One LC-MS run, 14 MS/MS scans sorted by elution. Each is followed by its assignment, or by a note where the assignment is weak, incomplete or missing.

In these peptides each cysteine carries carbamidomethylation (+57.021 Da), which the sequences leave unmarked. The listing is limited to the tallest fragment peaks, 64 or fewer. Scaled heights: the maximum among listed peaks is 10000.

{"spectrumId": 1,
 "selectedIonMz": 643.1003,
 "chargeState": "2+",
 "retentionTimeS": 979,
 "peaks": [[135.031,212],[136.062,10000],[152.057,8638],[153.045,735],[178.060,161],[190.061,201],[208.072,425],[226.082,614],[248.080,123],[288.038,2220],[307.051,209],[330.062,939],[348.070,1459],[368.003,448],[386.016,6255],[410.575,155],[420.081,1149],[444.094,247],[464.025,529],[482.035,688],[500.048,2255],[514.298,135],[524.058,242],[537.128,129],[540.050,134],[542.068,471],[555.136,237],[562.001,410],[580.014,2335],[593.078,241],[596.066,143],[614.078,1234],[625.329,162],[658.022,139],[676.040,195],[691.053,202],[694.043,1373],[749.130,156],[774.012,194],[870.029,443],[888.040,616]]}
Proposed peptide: unidentified
Neutral mass: 1284.186 Da

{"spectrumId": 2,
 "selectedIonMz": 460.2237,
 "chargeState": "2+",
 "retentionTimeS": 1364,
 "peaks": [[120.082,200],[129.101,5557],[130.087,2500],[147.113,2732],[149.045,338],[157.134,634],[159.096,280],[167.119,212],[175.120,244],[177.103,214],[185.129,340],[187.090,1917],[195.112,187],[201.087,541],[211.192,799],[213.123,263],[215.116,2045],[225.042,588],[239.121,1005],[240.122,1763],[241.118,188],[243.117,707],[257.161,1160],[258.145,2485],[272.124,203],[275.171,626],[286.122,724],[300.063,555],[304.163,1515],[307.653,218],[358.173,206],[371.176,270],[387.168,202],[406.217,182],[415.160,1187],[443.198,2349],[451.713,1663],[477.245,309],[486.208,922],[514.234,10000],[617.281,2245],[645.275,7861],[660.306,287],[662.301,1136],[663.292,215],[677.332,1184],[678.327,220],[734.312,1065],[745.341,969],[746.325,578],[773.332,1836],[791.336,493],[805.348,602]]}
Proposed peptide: unknown
Neutral mass: 918.433 Da

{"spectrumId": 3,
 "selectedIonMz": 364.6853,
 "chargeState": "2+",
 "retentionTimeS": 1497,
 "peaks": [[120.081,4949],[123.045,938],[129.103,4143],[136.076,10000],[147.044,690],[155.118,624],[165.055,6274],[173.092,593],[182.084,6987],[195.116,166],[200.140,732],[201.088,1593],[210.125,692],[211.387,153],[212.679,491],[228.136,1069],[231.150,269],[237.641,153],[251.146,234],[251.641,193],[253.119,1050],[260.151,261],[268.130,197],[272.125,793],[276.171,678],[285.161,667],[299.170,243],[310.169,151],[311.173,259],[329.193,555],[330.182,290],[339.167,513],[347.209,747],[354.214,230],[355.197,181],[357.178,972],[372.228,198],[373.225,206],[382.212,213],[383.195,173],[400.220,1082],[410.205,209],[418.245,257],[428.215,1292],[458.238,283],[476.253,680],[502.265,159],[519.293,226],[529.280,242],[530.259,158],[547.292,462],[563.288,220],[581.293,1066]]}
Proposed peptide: no confident match
Neutral mass: 727.356 Da

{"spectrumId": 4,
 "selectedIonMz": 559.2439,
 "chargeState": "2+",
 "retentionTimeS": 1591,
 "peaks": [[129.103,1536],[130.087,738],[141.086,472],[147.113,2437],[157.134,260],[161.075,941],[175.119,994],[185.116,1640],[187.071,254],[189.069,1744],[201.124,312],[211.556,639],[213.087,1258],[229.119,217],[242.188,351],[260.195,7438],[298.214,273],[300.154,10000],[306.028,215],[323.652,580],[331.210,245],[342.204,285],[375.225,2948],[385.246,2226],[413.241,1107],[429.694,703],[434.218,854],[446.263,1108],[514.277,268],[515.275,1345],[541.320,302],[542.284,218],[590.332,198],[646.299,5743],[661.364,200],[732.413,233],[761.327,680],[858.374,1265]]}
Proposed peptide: GMAPDPDMQR (confidence 0.95)
Chemical formula: C44H72N14O16S2 | Intensity explained: 26% | Neutral mass: 1116.473 Da
Labelled peaks: 161.075 is a2, 175.119 is y1, 189.069 is b2, 323.652 is y5^2, 429.694 is y7^2, 434.218 is y3, 646.299 is y5, 761.327 is y6, 858.374 is y7

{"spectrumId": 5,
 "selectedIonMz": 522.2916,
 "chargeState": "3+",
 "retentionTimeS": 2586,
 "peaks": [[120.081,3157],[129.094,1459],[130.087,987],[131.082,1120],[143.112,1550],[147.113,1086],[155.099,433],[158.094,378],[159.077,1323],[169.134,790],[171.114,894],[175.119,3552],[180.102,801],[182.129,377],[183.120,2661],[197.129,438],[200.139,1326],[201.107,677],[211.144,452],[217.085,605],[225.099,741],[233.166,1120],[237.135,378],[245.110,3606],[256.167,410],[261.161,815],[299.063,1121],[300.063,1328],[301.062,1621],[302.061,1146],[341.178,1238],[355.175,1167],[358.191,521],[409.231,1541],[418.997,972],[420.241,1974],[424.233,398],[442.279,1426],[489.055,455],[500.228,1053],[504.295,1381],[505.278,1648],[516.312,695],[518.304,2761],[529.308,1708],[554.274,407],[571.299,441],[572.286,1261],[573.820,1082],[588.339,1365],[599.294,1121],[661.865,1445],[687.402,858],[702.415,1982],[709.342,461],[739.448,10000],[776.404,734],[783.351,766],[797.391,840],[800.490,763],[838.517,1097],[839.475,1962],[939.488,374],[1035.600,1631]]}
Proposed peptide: QVFGASHVPLSPAVR (confidence 0.80); else AGLSAEPVHSVANALK as its M+1 isotope (confidence 0.05)
More than one sequence is compatible with the scan.
Neutral mass: 1563.853 Da
Labelled peaks (first sequence): 120.081 is F immonium, 158.094 is y1-NH3, 175.119 is y1, 200.139 is a2, 355.175 is b7-H2O^2, 442.279 is y4, 529.308 is y5, 572.286 is b6-H2O, 709.342 is b7-H2O, 739.448 is y7, 838.517 is y8

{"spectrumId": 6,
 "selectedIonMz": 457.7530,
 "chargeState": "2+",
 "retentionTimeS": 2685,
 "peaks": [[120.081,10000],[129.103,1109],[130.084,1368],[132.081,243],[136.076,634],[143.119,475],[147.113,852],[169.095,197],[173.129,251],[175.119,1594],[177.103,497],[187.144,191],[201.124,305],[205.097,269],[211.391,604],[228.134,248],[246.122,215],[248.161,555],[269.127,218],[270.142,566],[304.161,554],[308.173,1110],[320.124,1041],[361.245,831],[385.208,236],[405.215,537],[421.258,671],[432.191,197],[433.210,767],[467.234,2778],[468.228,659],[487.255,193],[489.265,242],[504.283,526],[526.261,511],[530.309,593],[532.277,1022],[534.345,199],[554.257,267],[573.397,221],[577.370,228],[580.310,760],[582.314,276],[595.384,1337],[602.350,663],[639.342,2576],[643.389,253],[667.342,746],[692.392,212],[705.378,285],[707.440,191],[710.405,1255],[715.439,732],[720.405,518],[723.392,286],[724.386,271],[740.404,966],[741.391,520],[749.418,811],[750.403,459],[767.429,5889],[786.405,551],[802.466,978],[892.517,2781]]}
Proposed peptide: unassigned
Neutral mass: 913.491 Da

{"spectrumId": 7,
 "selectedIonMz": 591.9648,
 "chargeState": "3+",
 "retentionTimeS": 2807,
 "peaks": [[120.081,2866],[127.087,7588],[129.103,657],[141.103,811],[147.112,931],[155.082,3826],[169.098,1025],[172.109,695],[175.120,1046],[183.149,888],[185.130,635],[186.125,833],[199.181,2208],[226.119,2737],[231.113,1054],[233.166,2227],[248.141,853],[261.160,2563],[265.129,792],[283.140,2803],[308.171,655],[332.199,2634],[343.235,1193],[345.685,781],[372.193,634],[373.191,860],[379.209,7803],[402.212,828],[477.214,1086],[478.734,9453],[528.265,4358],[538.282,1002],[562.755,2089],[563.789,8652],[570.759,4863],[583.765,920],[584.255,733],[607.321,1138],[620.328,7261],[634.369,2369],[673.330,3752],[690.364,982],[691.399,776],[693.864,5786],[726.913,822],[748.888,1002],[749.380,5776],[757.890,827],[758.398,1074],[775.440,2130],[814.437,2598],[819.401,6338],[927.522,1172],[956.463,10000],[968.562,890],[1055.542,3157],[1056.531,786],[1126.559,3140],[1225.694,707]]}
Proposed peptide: no peptide assigned
Neutral mass: 1772.873 Da

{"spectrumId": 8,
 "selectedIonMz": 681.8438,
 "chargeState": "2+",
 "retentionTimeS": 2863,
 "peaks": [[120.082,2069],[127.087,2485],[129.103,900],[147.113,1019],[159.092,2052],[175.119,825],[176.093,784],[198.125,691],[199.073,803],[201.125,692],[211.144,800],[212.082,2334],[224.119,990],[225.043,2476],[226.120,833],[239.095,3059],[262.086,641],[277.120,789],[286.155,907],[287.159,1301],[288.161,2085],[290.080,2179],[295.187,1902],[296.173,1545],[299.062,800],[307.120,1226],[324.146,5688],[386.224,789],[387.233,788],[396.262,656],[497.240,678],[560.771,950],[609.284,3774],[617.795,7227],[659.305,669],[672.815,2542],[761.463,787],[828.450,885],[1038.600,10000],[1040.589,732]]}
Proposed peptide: not identified
Neutral mass: 1361.673 Da

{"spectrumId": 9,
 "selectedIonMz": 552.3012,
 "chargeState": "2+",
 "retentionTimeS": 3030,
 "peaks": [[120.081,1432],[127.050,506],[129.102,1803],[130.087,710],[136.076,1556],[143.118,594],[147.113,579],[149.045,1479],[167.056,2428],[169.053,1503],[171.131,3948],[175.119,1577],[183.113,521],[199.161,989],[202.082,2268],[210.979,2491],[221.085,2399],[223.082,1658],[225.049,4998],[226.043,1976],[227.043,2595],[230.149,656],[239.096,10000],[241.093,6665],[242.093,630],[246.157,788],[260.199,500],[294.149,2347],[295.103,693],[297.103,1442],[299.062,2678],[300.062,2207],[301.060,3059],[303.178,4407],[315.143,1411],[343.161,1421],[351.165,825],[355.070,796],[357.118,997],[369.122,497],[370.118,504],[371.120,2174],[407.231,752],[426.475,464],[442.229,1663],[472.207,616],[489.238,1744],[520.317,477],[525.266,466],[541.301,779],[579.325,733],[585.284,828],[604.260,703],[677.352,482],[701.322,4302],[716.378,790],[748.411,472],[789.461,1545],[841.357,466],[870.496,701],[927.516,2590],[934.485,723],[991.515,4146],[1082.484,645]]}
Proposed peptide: unidentified
Neutral mass: 1102.588 Da
Some peaks fit a peptide that may have been co-isolated: IGGEDLLIM[Oxidation]K (2+, m/z 552.80): 147.113 is y1, 294.149 is y2, 407.231 is y3, 472.207 is b5, 520.317 is y4, 585.284 is b6, 991.515 is y9

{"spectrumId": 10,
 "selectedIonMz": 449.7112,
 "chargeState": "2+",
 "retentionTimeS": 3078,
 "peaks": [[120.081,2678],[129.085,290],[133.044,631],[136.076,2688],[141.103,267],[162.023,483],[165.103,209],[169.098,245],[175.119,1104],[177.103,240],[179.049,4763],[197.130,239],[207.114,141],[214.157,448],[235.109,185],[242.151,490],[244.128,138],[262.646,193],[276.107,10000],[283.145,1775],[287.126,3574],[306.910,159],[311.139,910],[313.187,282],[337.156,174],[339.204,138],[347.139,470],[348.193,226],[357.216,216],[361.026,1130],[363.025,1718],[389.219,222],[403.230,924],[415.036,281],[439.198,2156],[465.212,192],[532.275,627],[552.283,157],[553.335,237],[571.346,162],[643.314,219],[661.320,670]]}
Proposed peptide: unidentified
Neutral mass: 897.408 Da

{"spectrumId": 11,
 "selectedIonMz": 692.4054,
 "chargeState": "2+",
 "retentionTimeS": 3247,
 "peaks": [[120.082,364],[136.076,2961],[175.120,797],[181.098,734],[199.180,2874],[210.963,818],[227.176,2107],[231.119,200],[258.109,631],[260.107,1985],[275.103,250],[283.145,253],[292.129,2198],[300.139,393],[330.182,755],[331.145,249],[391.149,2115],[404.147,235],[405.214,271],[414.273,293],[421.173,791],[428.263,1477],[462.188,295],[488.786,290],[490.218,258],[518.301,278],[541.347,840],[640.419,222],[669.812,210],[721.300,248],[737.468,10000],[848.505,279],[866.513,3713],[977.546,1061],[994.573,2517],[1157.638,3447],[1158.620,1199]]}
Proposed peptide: no reliable match
Neutral mass: 1382.796 Da

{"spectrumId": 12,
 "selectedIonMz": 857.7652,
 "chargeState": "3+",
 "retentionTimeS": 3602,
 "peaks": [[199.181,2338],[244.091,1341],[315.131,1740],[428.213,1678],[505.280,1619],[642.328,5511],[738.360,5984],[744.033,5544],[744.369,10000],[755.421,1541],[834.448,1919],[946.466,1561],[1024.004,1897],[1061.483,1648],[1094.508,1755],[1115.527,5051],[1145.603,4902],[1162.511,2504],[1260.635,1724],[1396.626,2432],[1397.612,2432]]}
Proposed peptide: LLDPPLHEFLPHTDEEVDEVAR (confidence 0.60)
Neutral mass: 2570.274 Da
Labelled peaks: 199.181 is a2, 946.466 is y8, 1061.483 is y9, 1115.527 is y19^2, 1162.511 is y10, 1396.626 is y12

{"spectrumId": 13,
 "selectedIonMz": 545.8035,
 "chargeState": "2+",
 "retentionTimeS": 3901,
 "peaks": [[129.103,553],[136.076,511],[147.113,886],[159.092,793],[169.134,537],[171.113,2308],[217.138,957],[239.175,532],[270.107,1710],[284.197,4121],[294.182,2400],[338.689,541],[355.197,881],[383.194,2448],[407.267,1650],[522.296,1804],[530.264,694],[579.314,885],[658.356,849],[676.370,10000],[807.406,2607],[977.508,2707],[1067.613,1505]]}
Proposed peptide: no peptide assigned
Neutral mass: 1089.592 Da

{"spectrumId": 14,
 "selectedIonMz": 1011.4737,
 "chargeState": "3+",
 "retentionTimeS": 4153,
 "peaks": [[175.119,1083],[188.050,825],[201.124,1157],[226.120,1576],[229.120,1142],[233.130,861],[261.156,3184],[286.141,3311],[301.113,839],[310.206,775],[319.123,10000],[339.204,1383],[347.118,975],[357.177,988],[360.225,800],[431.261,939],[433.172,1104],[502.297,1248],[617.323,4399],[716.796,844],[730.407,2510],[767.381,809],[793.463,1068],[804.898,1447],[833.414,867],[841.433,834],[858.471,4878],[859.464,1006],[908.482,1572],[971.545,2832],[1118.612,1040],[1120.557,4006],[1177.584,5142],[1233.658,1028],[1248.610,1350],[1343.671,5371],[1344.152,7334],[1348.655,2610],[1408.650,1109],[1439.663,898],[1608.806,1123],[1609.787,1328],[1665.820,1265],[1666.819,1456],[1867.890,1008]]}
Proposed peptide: CWPQLLETHGTMGLCAGPDDTYQILR (confidence 0.90)
Chemical formula: C131H202N36O41S3 | Intensity explained: 39% | Neutral mass: 3031.399 Da
Labelled peaks: 175.119 is y1, 226.120 is internal AGP, 319.123 is a2, 339.204 is internal PQL, 347.118 is b2, 793.463 is y6, 908.482 is y7, 1120.557 is y9, 1177.584 is y10, 1248.610 is y11, 1343.671 is y24^2, 1408.650 is y12, 1867.890 is y17
Likely co-fragmented peptide: DIGAGPYDDFIQIDAAVNK (2+, m/z 1011.50): 229.120 is b2, 261.156 is y2, 286.141 is b3, 357.177 is b4, 360.225 is y3, 431.261 is y4, 502.297 is y5, 617.323 is y6, 730.407 is y7, 858.471 is y8, 1665.820 is y15

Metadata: The sample is from Brucella abortus. Experimental condition: strain: 104-M; material: cells. Proteolysis was carried out with trypsin. The measurements were made on Q Exactive.